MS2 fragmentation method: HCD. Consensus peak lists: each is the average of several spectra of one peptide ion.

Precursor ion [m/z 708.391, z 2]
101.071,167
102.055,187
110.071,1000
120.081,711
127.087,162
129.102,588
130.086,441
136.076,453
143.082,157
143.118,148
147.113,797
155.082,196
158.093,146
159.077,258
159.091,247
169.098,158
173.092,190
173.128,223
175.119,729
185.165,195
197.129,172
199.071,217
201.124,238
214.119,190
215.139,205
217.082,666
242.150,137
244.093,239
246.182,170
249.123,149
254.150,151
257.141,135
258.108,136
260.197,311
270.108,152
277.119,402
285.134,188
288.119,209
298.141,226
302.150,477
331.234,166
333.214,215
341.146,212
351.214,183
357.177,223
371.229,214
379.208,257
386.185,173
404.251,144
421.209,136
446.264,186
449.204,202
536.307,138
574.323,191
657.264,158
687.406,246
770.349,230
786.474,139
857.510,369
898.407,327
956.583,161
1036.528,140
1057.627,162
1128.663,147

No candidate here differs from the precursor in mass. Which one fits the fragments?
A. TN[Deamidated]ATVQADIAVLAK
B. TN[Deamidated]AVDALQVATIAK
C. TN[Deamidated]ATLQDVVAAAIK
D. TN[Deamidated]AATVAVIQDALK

Option D. Count of matched b and y ions: 5 for A, 5 for B, 7 for C and 13 for D.

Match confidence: 0.99
Fragment matches: y1 147.113, y2 260.197, y3 331.234, y4 446.264, y5 574.323, y6 687.406, y7 786.474, y8 857.510, y9 956.583, y10 1057.627, y11 1128.663, b2 217.082, b3 288.119, y1-H2O 129.102, y1-NH3 130.086, b2-H2O 199.071, b3-H2O 270.108, b4-H2O 341.146, int(N[Deamidated]AA) 258.108, int(IQD) 357.177, int(TVAV) 371.229, imm(Q) 101.071